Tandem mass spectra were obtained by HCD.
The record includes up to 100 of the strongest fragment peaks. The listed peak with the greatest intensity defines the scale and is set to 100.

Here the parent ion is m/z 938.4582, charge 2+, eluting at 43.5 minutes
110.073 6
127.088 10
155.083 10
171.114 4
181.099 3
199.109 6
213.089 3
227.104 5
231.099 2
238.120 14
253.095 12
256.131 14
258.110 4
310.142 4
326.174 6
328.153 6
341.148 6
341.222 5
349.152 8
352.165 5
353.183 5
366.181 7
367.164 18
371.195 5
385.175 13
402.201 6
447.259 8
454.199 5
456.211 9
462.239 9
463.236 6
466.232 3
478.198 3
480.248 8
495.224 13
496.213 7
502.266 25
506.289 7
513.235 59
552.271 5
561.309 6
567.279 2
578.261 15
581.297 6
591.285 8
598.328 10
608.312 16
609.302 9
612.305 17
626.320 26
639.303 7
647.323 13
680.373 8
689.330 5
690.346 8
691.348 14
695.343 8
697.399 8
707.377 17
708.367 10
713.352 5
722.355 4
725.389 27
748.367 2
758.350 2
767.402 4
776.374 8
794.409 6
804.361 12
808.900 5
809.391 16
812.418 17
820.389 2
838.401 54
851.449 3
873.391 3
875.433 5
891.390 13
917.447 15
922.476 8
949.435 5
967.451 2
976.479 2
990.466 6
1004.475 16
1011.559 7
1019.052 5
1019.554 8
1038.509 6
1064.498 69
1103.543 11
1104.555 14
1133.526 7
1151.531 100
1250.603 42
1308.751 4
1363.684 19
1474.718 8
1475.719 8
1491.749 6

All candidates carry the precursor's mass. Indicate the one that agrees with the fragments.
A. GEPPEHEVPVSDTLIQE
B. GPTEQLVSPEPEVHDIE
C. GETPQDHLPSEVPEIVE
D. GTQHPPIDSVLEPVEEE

(B)

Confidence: 0.99
Ions assigned: [(110.07, "imm(H)"), (127.09, "a2"), (155.08, "b2"), (171.11, "internal PT-CO"), (181.10, "internal PT-H2O"), (199.11, "internal PT"), (213.09, "internal TE-H2O"), (227.10, "internal PE"), (231.10, "internal TE"), (238.12, "b3-H2O"), (253.10, "internal HD"), (256.13, "b3"), (258.11, "internal EQ"), (310.14, "internal PTE-H2O"), (326.17, "internal PEV"), (328.15, "internal PTE"), (341.22, "internal QLV"), (352.17, "internal VHD"), (353.18, "internal EQL-H2O"), (366.18, "internal EVH"), (367.16, "b4-H2O"), (371.20, "internal EQL"), (385.18, "b4"), (456.21, "internal PTEQ"), (463.24, "internal PEVH"), (495.22, "b5-H2O"), (496.21, "b5-NH3"), (513.24, "b5"), (552.27, "internal PEPEV"), (578.26, "internal PEVHD"), (598.33, "a6"), (608.31, "b6-H2O"), (612.31, "y5"), (626.32, "b6"), (689.33, "internal PEPEVH"), (691.35, "internal PEVHDI"), (707.38, "b7-H2O"), (708.37, "b7-NH3"), (725.39, "b7"), (794.41, "b8-H2O"), (812.42, "b8"), (820.39, "y7-H2O"), (838.40, "y7"), (949.44, "y8-H2O"), (967.45, "y8"), (1038.51, "b10"), (1064.50, "y9"), (1133.53, "y10-H2O"), (1151.53, "y10"), (1250.60, "y11"), (1363.68, "b13"), (1474.72, "y13-NH3"), (1475.72, "y13-NH3 isotope"), (1491.75, "y13")]